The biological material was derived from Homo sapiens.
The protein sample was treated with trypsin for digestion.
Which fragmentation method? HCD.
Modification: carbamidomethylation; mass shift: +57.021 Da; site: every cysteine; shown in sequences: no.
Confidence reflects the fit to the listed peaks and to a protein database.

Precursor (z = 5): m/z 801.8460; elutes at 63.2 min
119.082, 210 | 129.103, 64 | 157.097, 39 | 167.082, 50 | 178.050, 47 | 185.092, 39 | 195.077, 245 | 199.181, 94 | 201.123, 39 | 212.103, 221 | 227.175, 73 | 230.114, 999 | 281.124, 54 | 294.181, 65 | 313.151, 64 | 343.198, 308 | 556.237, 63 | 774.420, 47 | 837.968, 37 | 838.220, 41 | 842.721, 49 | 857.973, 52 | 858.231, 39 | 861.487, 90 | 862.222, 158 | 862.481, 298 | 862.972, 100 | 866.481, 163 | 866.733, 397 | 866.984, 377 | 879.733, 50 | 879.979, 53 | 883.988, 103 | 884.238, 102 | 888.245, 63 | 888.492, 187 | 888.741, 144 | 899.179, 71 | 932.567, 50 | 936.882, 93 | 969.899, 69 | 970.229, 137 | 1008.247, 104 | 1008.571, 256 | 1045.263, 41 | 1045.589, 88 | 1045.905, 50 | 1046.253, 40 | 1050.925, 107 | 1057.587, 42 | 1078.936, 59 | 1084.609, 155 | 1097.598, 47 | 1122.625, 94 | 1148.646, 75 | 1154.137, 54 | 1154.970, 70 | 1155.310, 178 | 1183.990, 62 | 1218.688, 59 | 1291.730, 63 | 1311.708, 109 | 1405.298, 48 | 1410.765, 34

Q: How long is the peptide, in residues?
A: Number of residues: 34.

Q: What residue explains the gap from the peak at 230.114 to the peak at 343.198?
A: Observed 113.084, residue mass 113.084, matched to leucine or isoleucine (L/I).

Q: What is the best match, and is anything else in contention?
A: TQILSPNTQDVLIFKLYQRAKHVYSEAARVLQFK
Reliability: 99%
Other contenders: -

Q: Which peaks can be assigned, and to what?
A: 294.181 is y2; 932.567 is y8; 1148.646 is y10; 1311.708 is y11; 1410.765 is y12; 774.420 is y13++; 1097.598 is y18++; 1154.137 is y19++; 1291.730 is y21++; 861.487 is y21+++; 899.179 is y22+++; 936.882 is y23+++; 969.899 is y24+++; 1008.247 is y25+++; 1050.925 is y26+++; 1084.609 is y27+++; 1122.625 is y28+++; 1154.970 is y29+++; 1183.990 is y30+++; 230.114 is b2; 343.198 is b3; 129.103 is y1-H2O; 212.103 is b2-H2O; 313.151 is internal-PNT; 556.237 is internal-PNTQD; 970.229 is y24+++ iso1; 1155.310 is y29+++ iso1

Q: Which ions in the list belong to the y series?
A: y2, y8, y10, y11, y12, y13, y18, y19, y21, y22, y23, y24, y25, y26, y27, y28, y29 and y30.

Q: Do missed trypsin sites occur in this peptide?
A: 4; cleavage was missed after K15, R19, K21 and R29.

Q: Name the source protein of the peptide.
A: N-acetylgalactosamine kinase (GALK2, Q01415), residues 313 to 346.

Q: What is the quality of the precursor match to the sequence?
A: The computed m/z is 801.8473; the error is therefore -1.6 ppm.